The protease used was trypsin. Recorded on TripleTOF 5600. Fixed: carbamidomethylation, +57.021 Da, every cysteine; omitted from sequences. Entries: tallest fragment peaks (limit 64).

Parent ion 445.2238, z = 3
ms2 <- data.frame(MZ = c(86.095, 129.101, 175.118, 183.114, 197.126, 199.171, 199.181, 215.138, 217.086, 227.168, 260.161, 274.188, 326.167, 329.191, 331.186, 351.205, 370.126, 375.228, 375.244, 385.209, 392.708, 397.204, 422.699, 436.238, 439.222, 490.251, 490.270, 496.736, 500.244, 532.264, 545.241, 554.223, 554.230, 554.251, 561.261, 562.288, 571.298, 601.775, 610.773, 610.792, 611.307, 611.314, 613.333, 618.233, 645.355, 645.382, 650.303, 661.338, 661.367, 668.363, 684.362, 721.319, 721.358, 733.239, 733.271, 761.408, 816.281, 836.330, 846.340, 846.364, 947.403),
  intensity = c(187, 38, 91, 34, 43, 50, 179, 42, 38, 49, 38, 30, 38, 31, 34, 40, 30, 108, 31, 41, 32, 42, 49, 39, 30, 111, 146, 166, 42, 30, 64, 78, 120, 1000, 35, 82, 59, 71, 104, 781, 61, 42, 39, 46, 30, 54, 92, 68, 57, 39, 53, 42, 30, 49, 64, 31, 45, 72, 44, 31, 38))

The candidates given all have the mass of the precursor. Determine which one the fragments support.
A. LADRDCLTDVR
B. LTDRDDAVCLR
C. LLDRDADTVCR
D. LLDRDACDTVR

D (LLDRDACDTVR).

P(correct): 99%
Identified fragments: imm(L/I) (86.095), y1 (175.118), a2 (199.181), y2 (274.188), y3 (375.228), b7²⁺ (422.699), parent-H2O³⁺ (439.222), y4 (490.270), y8²⁺ (496.736), y9-H2O²⁺ (545.241), y9²⁺ (554.251), y10-H2O²⁺ (601.775), y10²⁺ (610.792), b5 (613.333), y5 (650.303), b6 (684.362), y6 (721.319)